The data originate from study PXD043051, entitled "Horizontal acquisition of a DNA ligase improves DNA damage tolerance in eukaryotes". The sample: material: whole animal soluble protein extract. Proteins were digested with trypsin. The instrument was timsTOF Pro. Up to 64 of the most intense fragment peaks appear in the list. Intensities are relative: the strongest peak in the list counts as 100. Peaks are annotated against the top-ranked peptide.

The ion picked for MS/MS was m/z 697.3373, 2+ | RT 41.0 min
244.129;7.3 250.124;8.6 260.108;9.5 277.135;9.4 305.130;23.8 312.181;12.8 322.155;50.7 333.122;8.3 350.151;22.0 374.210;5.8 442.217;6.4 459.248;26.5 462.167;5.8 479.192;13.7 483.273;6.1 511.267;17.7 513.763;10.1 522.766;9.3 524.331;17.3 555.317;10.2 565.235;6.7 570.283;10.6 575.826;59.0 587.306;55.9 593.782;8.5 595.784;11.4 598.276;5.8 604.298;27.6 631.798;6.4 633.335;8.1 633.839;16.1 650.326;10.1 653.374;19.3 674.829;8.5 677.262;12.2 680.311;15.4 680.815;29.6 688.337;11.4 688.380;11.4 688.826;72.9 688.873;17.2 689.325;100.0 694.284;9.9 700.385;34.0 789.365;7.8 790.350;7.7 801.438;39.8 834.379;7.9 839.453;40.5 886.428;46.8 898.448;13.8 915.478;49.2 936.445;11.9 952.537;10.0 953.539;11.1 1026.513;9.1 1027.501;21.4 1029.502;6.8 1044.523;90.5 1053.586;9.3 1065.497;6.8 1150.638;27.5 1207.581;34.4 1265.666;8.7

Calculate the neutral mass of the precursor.
1392.660 Da, which is the difference m/z − 1.00728 multiplied by 2.

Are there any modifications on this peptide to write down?
No modifications to list.

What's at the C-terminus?
It is arginine (R).

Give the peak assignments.
312.181 → y2+ +HR
459.248 → y3+ +F
587.306 → y4+ +Q
700.385 → y5+ +L
801.438 → y6+ +T
915.478 → y7+ +N
1044.523 → y8+ +E
522.766 → y8++
1207.581 → y9+ +Y
604.298 → y9++
350.151 → b2+ +WY
479.192 → b3+ +E
694.284 → b5+ +NT
442.217 → y3-NH3+
570.283 → y4-NH3+
898.448 → y7-NH3+
1026.513 → y8-H2O+
1027.501 → y8-NH3+
513.763 → y8-H2O++
595.784 → y9-NH3++
677.262 → b5-NH3+
789.365 → b6-H2O+
790.350 → b6-NH3+
322.155 → a2+
688.337 → prec-H2O++
688.826 → prec-NH3++
689.325 → prec-NH3++ M+1

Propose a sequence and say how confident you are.
- WYENTLQFHR, high, 99%

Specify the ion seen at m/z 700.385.
m/z 700.385 represents y5+, namely the last 5 residues (LQFHR), charge 1+.